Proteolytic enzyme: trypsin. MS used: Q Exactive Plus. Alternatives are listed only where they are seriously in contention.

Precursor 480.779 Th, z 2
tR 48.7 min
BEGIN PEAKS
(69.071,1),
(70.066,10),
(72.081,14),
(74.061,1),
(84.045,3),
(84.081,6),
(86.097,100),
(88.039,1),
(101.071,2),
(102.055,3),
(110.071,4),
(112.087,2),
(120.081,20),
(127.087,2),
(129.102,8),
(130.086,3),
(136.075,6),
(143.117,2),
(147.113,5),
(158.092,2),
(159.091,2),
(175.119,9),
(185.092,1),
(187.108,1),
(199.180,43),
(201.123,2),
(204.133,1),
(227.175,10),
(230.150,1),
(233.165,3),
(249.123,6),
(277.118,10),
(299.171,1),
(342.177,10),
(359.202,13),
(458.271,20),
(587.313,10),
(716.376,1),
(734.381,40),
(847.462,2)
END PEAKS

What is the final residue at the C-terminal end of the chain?
Arginine, symbol R.

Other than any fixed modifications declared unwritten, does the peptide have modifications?
No, none.

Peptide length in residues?
8 amino acid residues.

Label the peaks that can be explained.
{"175.12": "y1 +R", "359.20": "y3 +PS", "458.27": "y4 +V", "587.31": "y5 +E", "734.38": "y6 +F", "847.46": "y7 +I", "227.18": "b2 +LI", "158.09": "y1-17", "342.18": "y3-17", "716.38": "y6-18", "199.18": "a2", "185.09": "int(PS)", "249.12": "int(FE-28)", "277.12": "int(FE)", "70.07": "imm P", "72.08": "imm V", "84.05": "imm E-18", "86.10": "imm L/I", "102.06": "imm E", "112.09": "imm R-17", "120.08": "imm F"}

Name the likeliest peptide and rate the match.
LIFEVPSR
Probability correct: 99%
Also possible: none

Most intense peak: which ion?
At m/z 86.097 the ion is imm L/I, which denotes the immonium ion of leucine or isoleucine.

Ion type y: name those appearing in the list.
y1, y3, y4, y5, y6 and y7.

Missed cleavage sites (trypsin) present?
Count: 0.

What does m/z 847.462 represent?
The m/z 847.462 peak is y7, meaning the last 7 residues (IFEVPSR), charge 1+.